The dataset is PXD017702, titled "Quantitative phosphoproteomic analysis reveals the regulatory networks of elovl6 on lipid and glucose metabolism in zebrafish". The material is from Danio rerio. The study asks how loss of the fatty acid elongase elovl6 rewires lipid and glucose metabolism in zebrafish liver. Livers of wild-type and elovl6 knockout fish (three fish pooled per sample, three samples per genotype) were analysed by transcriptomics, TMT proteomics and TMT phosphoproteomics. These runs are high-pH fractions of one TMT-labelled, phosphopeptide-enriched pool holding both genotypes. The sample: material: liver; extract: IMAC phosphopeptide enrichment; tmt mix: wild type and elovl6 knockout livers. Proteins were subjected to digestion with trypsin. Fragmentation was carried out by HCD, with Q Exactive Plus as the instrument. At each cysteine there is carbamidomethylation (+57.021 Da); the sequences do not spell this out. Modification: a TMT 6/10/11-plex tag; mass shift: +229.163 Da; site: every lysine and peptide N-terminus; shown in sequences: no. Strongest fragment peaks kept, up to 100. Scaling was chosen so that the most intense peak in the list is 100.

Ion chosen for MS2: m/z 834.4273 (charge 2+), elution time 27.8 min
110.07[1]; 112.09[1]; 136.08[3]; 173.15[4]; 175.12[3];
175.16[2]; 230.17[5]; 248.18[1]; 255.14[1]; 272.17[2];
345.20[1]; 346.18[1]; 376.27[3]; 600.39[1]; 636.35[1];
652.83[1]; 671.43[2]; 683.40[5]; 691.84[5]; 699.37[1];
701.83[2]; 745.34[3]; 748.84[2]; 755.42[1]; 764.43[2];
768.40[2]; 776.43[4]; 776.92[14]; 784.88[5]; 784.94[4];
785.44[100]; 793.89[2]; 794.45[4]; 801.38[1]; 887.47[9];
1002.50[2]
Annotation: 175.12 y1 +R | 272.17 y2 +P | 887.47 y8 | 1002.50 y9 +D | 636.35 y11²⁺ +LR | 255.14 y2-NH3 | 683.40 b4-H3PO4 | 785.44 prec-H3PO4²⁺ | 112.09 imm. R-NH3 | 136.08 imm. Y | 230.17 tag ion
Proposed peptide: S[Phospho]LRDGPLYGQPR (highly likely, 90%)
Modifications: phosphorylation on S1; Precursor error: +0.3 ppm; Backbone bonds with an ion: 5 of 11; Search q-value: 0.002; Source protein: Pleckstrin homology domain-containing family A member 6 isoform X1 (plekha6, A0AC58GSS8); Residues: 457-468; Protein's organism: Danio rerio; Residues the ladder does not order: L2-R3, G5-Q10